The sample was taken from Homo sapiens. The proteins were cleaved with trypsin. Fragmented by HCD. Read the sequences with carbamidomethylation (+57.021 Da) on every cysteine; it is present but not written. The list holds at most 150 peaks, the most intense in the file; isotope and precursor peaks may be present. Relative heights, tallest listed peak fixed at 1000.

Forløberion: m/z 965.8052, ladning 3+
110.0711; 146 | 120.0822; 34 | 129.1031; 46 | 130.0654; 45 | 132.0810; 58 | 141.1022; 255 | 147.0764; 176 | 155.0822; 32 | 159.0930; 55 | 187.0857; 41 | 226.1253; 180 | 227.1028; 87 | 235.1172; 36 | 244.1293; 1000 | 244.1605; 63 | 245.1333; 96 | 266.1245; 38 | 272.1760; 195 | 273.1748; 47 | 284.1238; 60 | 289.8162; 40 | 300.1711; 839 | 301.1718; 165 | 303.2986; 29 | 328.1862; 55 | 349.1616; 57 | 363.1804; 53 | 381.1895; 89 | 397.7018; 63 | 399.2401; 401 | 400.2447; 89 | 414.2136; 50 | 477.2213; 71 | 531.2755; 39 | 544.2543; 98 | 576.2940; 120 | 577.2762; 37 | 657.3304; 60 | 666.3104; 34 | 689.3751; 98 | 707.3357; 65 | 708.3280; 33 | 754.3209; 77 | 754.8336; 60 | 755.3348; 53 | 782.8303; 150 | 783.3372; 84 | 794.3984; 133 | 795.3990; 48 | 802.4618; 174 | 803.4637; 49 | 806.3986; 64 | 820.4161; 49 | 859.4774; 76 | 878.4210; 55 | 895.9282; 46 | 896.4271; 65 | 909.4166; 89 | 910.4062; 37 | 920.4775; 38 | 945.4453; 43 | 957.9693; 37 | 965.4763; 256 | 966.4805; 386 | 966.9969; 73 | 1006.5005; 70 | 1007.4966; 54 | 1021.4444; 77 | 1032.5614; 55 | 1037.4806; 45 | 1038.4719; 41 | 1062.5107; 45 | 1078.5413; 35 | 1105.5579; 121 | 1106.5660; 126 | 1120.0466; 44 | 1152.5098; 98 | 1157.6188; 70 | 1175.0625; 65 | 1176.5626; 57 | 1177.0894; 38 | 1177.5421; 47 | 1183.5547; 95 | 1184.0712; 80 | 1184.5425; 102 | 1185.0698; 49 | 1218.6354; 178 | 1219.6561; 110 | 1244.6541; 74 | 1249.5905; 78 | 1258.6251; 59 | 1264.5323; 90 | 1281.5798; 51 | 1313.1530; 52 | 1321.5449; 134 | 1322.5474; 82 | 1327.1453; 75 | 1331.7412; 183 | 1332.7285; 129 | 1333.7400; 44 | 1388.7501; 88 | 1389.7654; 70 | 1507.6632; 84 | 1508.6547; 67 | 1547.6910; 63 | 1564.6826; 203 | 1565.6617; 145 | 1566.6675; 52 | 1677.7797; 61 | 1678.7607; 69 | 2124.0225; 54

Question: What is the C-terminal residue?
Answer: Glutamine, written Q.

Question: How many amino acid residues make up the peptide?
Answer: Its length is 24 residues.

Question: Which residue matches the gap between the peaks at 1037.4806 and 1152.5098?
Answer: Gap: 115.0292 | Match: aspartate (D) | Residue mass: 115.0269

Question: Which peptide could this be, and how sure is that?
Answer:
1) LWVMPNHQVLLGPEEDQDHIYHPQ (prob. 0.99)

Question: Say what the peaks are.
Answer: 110.0711 Imm-H; 147.0764 y1; 155.0822 int GP; 159.0930 Imm-W; 227.1028 y2-NH3; 235.1172 int HP; 244.1293 y2; 245.1333 y2 isotope; 266.1245 int HQ; 272.1760 a2; 284.1238 int GPE; 300.1711 b2; 301.1718 b2 isotope; 349.1616 int PNH; 363.1804 y3-H2O; 381.1895 y3; 397.7018 y6^2+; 399.2401 b3; 400.2447 b3 isotope; 414.2136 int HIY; 477.2213 int PNHQ; 544.2543 y4; 657.3304 y5; 689.3751 int PNHQVL; 754.3209 y12^2+; 782.8303 y13^2+; 783.3372 y13^2+ isotope; 794.3984 y6; 795.3990 y6 isotope; 878.4210 b7; 895.9282 y15^2+; 896.4271 y15^2+ isotope; 909.4166 y7; 945.4453 y16^2+; 1006.5005 b8; 1007.4966 b8 isotope; 1037.4806 y8; 1105.5579 b9; 1106.5660 b9 isotope; 1120.0466 b19^2+; 1152.5098 y9; 1175.0625 y20-NH3^2+; 1176.5626 b20^2+; 1183.5547 y20^2+; 1218.6354 b10; 1249.5905 b21-NH3^2+; 1264.5323 y10-NH3; 1331.7412 b11; 1388.7501 b12; 1389.7654 b12 isotope; 1507.6632 y12; 1508.6547 y12 isotope; 1564.6826 y13; 1677.7797 y14

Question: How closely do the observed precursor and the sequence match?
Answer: The error is +4.4 ppm, given a calculated m/z of 965.8009.

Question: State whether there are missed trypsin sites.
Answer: No missed sites.

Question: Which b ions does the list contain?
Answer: b2, b3, b7, b8, b9, b10, b11, b12, b19 and b20.

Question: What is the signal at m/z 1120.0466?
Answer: The peak at m/z 1120.0466 comes from b19^2+, that is, the first 19 residues (LWVMPNHQVLLGPEEDQDH), charge 2+.